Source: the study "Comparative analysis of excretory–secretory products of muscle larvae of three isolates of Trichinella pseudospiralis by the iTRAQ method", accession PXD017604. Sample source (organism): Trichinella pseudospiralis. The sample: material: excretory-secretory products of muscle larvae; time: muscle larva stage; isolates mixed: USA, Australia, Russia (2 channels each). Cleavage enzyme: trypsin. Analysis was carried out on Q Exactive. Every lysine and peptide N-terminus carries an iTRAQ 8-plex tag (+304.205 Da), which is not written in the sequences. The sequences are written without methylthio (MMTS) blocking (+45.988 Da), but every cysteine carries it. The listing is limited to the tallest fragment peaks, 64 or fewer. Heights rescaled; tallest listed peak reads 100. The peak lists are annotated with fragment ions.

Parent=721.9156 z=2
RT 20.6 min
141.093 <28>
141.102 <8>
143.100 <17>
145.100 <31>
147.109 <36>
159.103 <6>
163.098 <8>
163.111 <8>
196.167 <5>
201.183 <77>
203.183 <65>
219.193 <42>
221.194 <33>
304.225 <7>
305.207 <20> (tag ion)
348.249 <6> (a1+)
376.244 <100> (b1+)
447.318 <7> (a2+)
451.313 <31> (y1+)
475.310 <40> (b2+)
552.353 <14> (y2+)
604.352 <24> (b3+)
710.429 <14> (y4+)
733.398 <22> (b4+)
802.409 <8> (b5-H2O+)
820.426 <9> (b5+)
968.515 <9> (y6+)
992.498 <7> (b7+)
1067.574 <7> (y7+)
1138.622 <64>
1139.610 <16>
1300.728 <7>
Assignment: AVEESATK (0.99)
Chemical formula: C48[13C]14H107N15[15N]2O21
Monoisotopic mass: 1441.8238 Da
Matched intensity: 41%
Bonds covered: 7 of 7
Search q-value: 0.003
Measured neutral mass: 1441.817 Da